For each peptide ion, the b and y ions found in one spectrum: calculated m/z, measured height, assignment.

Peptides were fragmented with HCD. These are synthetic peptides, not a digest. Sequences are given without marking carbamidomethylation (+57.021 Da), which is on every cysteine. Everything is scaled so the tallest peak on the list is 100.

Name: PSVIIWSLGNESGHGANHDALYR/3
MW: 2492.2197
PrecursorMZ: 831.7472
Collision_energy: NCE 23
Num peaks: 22
175.12 5 y1
185.09 7 b2
284.16 22 b3
397.24 34 b4
508.75 3 y9^2+
510.33 25 b5
522.30 4 y4
577.28 2 y10^2+
649.31 3 y12^2+
696.41 11 b6
770.85 5 y14^2+
774.39 4 y6
783.44 3 b7
799.36 38 y15^2+
855.90 18 y16^2+
896.52 4 b8
899.42 51 y17^2+
992.46 100 y18^2+
1049.00 58 y19^2+
1105.54 26 y20^2+
1155.07 10 y21^2+
1198.59 9 y22^2+

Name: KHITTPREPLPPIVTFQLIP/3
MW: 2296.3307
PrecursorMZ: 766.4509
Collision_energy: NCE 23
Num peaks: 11
116.07 37 y1
229.15 7 y2
587.34 7 b10^2+
684.39 3 b12^2+
740.94 11 b13^2+
790.47 34 b14^2+
840.99 31 b15^2+
914.53 18 b16^2+
978.56 85 b17^2+
1035.10 100 b18^2+
1091.64 53 b19^2+

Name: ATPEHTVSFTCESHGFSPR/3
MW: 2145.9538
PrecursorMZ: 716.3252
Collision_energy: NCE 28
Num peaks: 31
173.09 32 b2
175.12 38 y1
272.17 14 y2
350.68 23 y6^2+
359.20 22 y3
394.20 21 y7^2+
399.19 8 b4
506.27 21 y4
536.25 16 b5
536.26 16 b10^2+
538.73 17 y9^2+
563.29 100 y5
589.26 24 y10^2+
637.29 12 b6
662.79 14 y11^2+
700.35 57 y6
706.31 69 y12^2+
736.36 10 b7
755.84 75 y13^2+
787.38 52 y7
806.36 92 y14^2+
821.35 9 b15^2+
874.89 67 y15^2+
916.43 22 y8
939.42 29 y16^2+
987.94 54 y17^2+
1076.46 24 y9
1177.51 17 y10
1324.57 9 y11
1411.61 14 y12
1510.67 13 y13